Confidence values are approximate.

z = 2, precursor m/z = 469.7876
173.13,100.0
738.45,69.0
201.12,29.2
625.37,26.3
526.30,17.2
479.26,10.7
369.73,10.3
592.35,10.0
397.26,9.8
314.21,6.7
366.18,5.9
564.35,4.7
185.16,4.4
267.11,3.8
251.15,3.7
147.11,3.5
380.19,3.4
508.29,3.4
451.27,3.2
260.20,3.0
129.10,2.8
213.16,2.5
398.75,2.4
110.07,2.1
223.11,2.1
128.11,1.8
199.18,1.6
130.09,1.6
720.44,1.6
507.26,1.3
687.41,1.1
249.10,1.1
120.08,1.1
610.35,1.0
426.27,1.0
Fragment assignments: 110.07 [immonium H], 129.10 [y1-18], 130.09 [y1-17], 147.11 [y1], 173.13 [a2], 185.16 [internal LV-28], 201.12 [b2], 213.16 [internal LV], 249.10 [internal EH-18], 251.15 [internal HL], 260.20 [y2], 267.11 [internal EH], 314.21 [b3], 366.18 [internal VEH], 369.73 [y6^2], 380.19 [internal EHL], 397.26 [y3], 426.27 [y7^2], 479.26 [internal LVEH], 508.29 [y4-18], 526.30 [y4], 625.37 [y5], 720.44 [y6-18], 738.45 [y6]
Peptide: SILVEHLK
Probability correct: 99%
Alternative assignments: nothing close
Modified residues: none; Chemical formula: C43H75N11O12; Theoretical neutral mass: 937.5597 Da; Share of listed intensity explained: 91%; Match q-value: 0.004; Neutral mass: 937.561 Da; Cleavage: one end was not made by the enzyme; Order not fixed by the main ion series: none

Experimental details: Peptides were fragmented with HCD and the spectra were recorded on Orbitrap Fusion ETD. Material: synthetic peptides.